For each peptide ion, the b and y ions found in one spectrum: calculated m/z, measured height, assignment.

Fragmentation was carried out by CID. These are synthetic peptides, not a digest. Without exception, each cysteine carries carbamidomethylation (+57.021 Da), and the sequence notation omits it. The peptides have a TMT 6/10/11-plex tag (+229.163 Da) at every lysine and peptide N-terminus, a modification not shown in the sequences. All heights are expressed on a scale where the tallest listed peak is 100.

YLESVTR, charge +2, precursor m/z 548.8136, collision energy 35
pic 175.119 intensité 20 = y1
pic 231.637 intensité 4 = y4^2
pic 276.167 intensité 4 = y2
pic 352.701 intensité 3 = y6^2
pic 375.235 intensité 4 = y3
pic 393.234 intensité 30 = b1
pic 462.267 intensité 100 = y4
pic 506.318 intensité 25 = b2
pic 591.310 intensité 16 = y5
pic 635.360 intensité 87 = b3
pic 704.394 intensité 54 = y6
pic 722.392 intensité 44 = b4
pic 821.461 intensité 46 = b5
pic 922.508 intensité 40 = b6

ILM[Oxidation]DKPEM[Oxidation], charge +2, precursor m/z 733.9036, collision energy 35
pic 343.254 intensité 22 = b1
pic 392.149 intensité 9 = y3
pic 456.338 intensité 16 = b2
pic 506.238 intensité 17 = y6^2
pic 538.333 intensité 32 = b5^2
pic 562.780 intensité 2 = y7^2
pic 586.859 intensité 5 = b6^2
pic 603.374 intensité 14 = b3
pic 651.381 intensité 66 = b7^2
pic 718.401 intensité 100 = b4
pic 749.406 intensité 80 = y4
pic 864.433 intensité 8 = y5
pic 1011.469 intensité 12 = y6
pic 1075.659 intensité 13 = b5
pic 1124.553 intensité 15 = y7

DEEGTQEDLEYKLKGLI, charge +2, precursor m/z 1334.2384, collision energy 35
pic 474.240 intensité 6 = b2
pic 603.282 intensité 12 = b3
pic 659.465 intensité 10 = y4
pic 660.304 intensité 3 = b4
pic 761.352 intensité 5 = b5
pic 768.002 intensité 12 = y9^2
pic 772.549 intensité 8 = y5
pic 889.410 intensité 15 = b6
pic 890.037 intensité 1 = y11^2
pic 948.467 intensité 4 = b12^2
pic 954.066 intensité 7 = y12^2
pic 1004.590 intensité 6 = y13^2
pic 1018.453 intensité 21 = b7
pic 1033.101 intensité 12 = y14^2
pic 1129.807 intensité 16 = y6
pic 1133.480 intensité 74 = b8
pic 1162.144 intensité 44 = y16^2
pic 1183.638 intensité 51 = b14^2
pic 1212.149 intensité 51 = b15^2
pic 1246.564 intensité 26 = b9
pic 1268.691 intensité 100 = b16^2
pic 1292.871 intensité 57 = y7
pic 1375.606 intensité 25 = b10
pic 1421.913 intensité 10 = y8
pic 1534.997 intensité 63 = y9
pic 1538.670 intensité 2 = b11
pic 1650.024 intensité 20 = y10
pic 1779.067 intensité 11 = y11
pic 1895.927 intensité 3 = b12
pic 1907.125 intensité 6 = y12

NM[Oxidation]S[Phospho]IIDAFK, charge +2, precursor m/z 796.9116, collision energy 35
pic 344.213 intensité 7 = b1
pic 376.276 intensité 26 = y1
pic 491.249 intensité 5 = b2
pic 523.344 intensité 12 = y2
pic 594.381 intensité 100 = y3
pic 625.309 intensité 1 = y8^2
pic 658.247 intensité 2 = b3
pic 709.408 intensité 25 = y4
pic 771.331 intensité 3 = b4
pic 822.492 intensité 22 = y5
pic 884.415 intensité 11 = b5
pic 935.576 intensité 38 = y6
pic 999.442 intensité 38 = b6
pic 1070.479 intensité 6 = b7
pic 1102.575 intensité 4 = y7
pic 1217.547 intensité 8 = b8
pic 1249.610 intensité 4 = y8